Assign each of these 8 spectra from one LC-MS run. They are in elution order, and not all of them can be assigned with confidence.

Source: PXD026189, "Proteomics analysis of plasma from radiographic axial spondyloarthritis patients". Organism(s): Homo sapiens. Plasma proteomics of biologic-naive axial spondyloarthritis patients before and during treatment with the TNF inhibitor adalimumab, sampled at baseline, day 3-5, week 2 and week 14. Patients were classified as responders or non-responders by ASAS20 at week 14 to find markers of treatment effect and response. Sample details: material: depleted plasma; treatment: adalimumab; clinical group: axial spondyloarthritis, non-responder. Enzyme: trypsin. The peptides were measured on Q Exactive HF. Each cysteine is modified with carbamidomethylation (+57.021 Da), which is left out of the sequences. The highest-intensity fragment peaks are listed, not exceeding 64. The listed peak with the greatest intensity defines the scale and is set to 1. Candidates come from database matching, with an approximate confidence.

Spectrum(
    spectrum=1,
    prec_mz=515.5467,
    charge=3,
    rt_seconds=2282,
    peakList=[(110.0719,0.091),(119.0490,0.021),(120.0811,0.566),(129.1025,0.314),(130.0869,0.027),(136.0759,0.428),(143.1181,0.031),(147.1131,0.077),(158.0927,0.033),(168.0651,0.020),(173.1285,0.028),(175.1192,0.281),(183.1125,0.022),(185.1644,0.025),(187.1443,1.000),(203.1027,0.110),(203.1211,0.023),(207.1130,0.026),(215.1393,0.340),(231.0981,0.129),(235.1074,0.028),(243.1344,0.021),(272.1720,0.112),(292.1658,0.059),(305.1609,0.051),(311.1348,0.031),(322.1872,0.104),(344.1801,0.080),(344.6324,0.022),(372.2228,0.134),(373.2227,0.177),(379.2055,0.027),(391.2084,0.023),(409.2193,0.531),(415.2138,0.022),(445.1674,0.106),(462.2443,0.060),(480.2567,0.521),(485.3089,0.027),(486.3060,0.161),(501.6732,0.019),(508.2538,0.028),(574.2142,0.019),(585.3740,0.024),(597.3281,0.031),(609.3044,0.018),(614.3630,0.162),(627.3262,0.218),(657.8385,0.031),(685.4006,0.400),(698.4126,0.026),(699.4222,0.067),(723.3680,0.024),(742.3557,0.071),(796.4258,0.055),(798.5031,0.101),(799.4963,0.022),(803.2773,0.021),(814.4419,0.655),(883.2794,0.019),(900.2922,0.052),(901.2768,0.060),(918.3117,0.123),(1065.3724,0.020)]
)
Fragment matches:
ion	m/z
imm F	120.0811
imm Y	136.0759
y1-17	158.0927
y1	175.1192
int SF-28	207.1130
int SF	235.1074
b2	292.1658
y2-17	305.1609
y2	322.1872
b5^2+	344.6324
y3-18	391.2084
y3	409.2193
b3	445.1674
y4-18	462.2443
y4	480.2567
b4	574.2142
y5	627.3262
y6	742.3557
b6	803.2773
b7-18	900.2922
b7-17	901.2768
b7	918.3117
b8	1065.3724
ID: YKEENDDFASFR plus an aluminium ion in place of three protons (+23.958 Da), site not determined
Reliability: good
Alternative assignments: -

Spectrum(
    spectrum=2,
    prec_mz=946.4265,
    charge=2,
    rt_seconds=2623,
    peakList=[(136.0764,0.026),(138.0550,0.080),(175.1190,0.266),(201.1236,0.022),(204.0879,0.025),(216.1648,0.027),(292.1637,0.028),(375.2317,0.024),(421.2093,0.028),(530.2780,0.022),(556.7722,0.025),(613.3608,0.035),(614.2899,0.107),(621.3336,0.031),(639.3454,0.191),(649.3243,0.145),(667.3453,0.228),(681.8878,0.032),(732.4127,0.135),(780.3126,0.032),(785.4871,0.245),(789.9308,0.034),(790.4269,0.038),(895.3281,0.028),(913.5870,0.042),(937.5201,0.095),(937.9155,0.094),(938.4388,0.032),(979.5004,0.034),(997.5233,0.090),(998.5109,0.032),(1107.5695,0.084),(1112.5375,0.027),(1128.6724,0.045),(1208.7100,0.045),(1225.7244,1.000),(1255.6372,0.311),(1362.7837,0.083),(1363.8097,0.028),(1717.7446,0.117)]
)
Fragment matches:
ion	m/z
imm Y	136.0764
y1	175.1190
b2	292.1637
b3	421.2093
y9^2+	556.7722
y10^2+	614.2899
b6	780.3126
b7	895.3281
prec-17^2+	937.9155
y8-18	979.5004
y8	997.5233
y9	1112.5375
b14	1717.7446
ID: YKEEN(deam)DDFASFRVDR
Reliability: good
Alternative assignments: -
Chemical formula: C82H118N22O30
Explained intensity: 22%
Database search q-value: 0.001

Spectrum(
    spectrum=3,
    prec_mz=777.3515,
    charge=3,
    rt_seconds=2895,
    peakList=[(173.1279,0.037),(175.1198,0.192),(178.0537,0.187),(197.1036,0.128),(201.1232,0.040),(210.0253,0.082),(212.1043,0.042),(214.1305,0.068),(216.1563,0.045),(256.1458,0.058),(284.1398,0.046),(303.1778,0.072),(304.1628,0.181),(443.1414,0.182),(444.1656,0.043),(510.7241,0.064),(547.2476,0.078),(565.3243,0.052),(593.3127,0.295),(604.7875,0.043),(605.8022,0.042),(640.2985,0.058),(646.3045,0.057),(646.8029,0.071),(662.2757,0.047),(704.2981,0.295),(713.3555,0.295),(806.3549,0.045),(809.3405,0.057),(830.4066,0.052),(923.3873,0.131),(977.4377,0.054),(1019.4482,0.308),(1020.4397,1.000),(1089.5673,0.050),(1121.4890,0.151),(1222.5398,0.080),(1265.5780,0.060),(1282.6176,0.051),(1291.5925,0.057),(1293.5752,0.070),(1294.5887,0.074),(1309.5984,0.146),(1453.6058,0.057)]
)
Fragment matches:
ion	m/z
y1	175.1198
b2-17	197.1036
int PN	212.1043
b2	214.1305
int PW-28	256.1458
int PW	284.1398
y2	304.1628
y8^2+	510.7241
y4	547.2476
a6	565.3243
b6	593.3127
b11^2+	604.7875
b12-18^2+	646.3045
b12-17^2+	646.8029
y5	662.2757
y6	809.3405
y7	923.3873
b9-17	1019.4482
y8	1020.4397
y9	1121.4890
y10	1222.5398
b12-18	1291.5925
y11	1293.5752
y11 iso1	1294.5887
y12	1453.6058
ID: GRPGPQPWCATTPNFDQDQ(deam)R as its M+1 isotope
Reliability: good
Alternative assignments: -
Chemical formula: C99H145N31O33S
Explained intensity: 65%

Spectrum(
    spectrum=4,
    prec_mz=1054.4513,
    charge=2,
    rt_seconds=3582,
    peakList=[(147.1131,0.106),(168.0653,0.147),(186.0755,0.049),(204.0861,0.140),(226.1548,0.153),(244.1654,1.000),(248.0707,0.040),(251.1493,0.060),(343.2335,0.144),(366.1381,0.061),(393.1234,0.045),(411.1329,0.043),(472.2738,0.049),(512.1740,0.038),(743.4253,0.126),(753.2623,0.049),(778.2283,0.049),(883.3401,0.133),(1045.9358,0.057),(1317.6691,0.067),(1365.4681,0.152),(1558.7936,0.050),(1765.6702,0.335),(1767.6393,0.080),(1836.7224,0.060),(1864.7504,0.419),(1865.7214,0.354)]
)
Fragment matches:
ion	m/z
y1	147.1131
y2-18	226.1548
y2	244.1654
b2	248.0707
y3	343.2335
b3-18	393.1234
b3	411.1329
y4	472.2738
b4	512.1740
y7	743.4253
b6	778.2283
prec-17^2+	1045.9358
b11	1365.4681
b15	1765.6702
b16	1864.7504
ID: CSYTEDAQCIDGTIEVPK with a sodium ion in place of a proton (+21.982 Da); the site is not settled
Reliability: good
Alternative assignments: -

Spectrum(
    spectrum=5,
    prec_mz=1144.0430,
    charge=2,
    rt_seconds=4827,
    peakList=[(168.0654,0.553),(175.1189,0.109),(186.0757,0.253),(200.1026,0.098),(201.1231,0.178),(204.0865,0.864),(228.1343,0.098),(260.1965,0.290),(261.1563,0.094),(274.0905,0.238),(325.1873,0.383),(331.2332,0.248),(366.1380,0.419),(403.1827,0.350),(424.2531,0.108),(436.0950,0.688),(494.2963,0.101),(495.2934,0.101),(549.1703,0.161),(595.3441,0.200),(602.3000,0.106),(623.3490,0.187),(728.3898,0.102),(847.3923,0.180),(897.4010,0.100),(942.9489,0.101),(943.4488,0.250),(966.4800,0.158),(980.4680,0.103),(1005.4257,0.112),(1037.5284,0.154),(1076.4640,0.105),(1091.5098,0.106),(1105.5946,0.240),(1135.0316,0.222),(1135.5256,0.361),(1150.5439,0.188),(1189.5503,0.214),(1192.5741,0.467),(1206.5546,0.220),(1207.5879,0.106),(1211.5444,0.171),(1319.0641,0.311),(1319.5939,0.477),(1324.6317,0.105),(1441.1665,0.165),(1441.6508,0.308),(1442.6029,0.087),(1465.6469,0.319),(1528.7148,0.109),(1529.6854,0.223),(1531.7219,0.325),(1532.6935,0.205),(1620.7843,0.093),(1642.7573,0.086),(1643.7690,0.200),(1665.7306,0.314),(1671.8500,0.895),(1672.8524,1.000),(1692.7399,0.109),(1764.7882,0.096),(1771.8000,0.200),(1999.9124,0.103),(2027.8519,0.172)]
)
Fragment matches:
ion	m/z
y2	260.1965
y3	331.2332
b4	403.1827
y4	494.2963
y5	595.3441
y16^2+	942.9489
y19-18^2+	1091.5098
prec-18^2+	1135.0316
prec-17^2+	1135.5256
y10	1211.5444
y11	1324.6317
y13	1528.7148
b14	1529.6854
y14	1642.7573
b15	1692.7399
y15	1771.8000
y17	1999.9124
b18	2027.8519
ID: SSIDIENGFISESQYTYALK plus a sodium ion in place of a proton (+21.982 Da), site not determined
Reliability: good
Alternative assignments: -

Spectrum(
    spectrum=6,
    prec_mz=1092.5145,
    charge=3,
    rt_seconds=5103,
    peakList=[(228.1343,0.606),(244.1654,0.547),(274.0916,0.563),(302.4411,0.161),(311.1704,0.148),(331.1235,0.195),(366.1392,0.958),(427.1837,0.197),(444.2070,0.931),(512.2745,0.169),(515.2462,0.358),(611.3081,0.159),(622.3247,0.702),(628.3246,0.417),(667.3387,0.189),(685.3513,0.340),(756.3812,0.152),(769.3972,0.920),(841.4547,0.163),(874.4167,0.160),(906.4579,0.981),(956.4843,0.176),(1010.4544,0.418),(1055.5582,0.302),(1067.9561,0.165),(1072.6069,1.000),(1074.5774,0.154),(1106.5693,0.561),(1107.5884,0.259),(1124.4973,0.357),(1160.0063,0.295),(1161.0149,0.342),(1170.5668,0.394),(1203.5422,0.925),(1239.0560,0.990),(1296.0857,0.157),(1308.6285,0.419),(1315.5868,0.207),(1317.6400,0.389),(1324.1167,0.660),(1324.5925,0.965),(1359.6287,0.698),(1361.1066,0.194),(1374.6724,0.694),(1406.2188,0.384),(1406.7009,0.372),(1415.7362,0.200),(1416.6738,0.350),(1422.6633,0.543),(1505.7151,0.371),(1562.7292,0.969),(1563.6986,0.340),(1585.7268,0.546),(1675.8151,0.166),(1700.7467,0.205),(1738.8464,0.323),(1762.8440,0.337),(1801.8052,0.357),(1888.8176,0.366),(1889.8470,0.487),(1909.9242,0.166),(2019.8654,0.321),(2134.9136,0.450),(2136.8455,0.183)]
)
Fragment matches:
ion	m/z
b2	228.1343
b3-18	311.1704
int NTD	331.1235
b4-17	427.1837
b4	444.2070
y10^2+	611.3081
y5	622.3247
b6	628.3246
b7-18	667.3387
b7	685.3513
y6	769.3972
y7	906.4579
y17^2+	1010.4544
y18^2+	1067.9561
y9	1106.5693
y19^2+	1124.4973
y20^2+	1160.0063
y21^2+	1203.5422
y22^2+	1239.0560
y11	1308.6285
y24-17^2+	1315.5868
y24^2+	1324.1167
y25^2+	1359.6287
y12	1422.6633
y13	1585.7268
y14	1700.7467
y15	1801.8052
y16	1888.8176
y17	2019.8654
y18	2134.9136
ID: LNTDIAGLASAIDMSTN(deam)YNSDSLHFSNVFR as its M+1 isotope
Reliability: good
Alternative assignments: -
Chemical formula: C141H216N38O50S
Explained intensity: 53%

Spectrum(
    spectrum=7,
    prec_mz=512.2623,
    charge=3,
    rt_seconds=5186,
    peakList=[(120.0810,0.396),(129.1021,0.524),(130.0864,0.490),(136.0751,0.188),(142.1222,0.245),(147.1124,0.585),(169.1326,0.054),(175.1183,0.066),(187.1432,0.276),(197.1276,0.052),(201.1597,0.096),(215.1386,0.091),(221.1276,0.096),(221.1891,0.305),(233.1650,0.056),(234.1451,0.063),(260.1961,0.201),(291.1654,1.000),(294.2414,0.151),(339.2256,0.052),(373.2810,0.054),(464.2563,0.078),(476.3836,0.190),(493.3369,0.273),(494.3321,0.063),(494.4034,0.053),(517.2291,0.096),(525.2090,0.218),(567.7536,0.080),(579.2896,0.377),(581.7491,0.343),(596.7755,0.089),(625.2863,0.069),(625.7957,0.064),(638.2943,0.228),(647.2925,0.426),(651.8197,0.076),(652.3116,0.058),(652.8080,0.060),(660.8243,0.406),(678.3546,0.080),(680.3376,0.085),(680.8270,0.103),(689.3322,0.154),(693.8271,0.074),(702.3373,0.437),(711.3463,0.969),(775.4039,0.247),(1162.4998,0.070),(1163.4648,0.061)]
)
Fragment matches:
ion	m/z
imm F	120.0810
y1-18	129.1021
y1-17	130.0864
imm Y	136.0751
y1	147.1124
y3^2+	187.1432
b2-18	197.1276
b2	215.1386
y2	260.1961
y3	373.2810
y10-18^2+	651.8197
y10-17^2+	652.3116
y10-17^2+ iso1	652.8080
y10^2+	660.8243
y11-18^2+	702.3373
y11^2+	711.3463
b9	1162.4998
ID: ITFELVYEELLK + a calcium ion in place of two protons (+37.947 Da) (site open)
Reliability: tentative
Alternative assignments: -

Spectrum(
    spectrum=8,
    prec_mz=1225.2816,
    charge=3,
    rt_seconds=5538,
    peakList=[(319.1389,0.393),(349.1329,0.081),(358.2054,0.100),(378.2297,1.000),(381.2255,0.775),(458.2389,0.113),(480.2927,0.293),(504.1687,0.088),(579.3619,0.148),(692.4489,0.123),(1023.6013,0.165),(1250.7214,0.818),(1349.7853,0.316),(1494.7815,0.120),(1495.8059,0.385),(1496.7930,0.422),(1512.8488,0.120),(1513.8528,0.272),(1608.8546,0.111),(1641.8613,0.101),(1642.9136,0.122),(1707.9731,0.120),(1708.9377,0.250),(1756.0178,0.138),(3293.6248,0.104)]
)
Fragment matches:
ion	m/z
b3	319.1389
y3	381.2255
y4	480.2927
y5	579.3619
y6	692.4489
y9	1023.6013
y12	1250.7214
y13	1349.7853
y14-17	1495.8059
y14	1512.8488
y14 iso1	1513.8528
ID: GNFLAAN(deam)DQELDCDILQLEYVGGISMLIVVPHK as its M+1 isotope
Reliability: fair
Alternative assignments: GNFLAANDQ(deam)ELDCDILQLEYVGGISMLIVVPHK as its M+1 isotope (speculative)